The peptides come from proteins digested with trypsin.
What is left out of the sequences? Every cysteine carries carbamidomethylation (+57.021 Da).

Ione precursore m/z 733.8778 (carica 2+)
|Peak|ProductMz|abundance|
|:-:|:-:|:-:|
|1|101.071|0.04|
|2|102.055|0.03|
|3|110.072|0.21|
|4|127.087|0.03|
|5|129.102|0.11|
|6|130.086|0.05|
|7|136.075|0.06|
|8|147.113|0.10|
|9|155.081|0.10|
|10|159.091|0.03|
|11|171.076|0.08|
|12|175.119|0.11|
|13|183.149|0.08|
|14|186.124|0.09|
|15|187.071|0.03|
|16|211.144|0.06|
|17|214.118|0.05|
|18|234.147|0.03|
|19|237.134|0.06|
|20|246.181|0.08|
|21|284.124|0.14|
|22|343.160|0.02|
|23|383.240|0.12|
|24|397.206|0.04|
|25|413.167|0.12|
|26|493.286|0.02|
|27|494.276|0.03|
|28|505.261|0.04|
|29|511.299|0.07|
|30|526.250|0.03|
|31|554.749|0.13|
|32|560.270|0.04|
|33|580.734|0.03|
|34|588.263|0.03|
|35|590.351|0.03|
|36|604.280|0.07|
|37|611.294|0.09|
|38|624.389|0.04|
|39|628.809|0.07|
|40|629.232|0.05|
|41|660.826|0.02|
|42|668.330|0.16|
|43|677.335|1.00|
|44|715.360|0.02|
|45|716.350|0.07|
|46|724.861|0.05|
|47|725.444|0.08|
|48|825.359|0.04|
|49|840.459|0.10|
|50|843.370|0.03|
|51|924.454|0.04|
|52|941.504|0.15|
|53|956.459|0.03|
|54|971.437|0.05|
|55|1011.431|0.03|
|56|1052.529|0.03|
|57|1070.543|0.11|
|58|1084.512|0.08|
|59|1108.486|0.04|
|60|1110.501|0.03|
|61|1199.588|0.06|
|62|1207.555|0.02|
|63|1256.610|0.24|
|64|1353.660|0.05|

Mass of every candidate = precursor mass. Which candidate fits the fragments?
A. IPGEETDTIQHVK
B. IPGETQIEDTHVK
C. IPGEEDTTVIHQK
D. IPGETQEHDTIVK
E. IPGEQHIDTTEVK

A (IPGEETDTIQHVK). The b and y ion matches total 21 for A, 14 for B, 15 for C, 14 for D and 12 for E.

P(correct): 99%
Explained peaks: 147.113 = y1; 246.181 = y2; 383.240 = y3; 511.299 = y4; 624.389 = y5; 840.459 = y7; 941.504 = y8; 1070.543 = y9; 1199.588 = y10; 1256.610 = y11; 628.809 = y11²⁺; 1353.660 = y12; 677.335 = y12²⁺; 211.144 = b2; 397.206 = b4; 526.250 = b5; 843.370 = b8; 956.459 = b9; 1084.512 = b10; 611.294 = b11²⁺; 660.826 = b12²⁺; 129.102 = y1-H2O; 130.086 = y1-NH3; 493.286 = y4-H2O; 494.276 = y4-NH3; 1052.529 = y9-H2O; 668.330 = y12-H2O²⁺; 825.359 = b8-H2O; 183.149 = a2; 127.087 = int(PG-CO); 155.081 = int(PG); 187.071 = int(GE); 237.134 = int(HV); 284.124 = int(PGE); 413.167 = int(PGEE); 101.071 = imm(Q); 102.055 = imm(E); 110.072 = imm(H)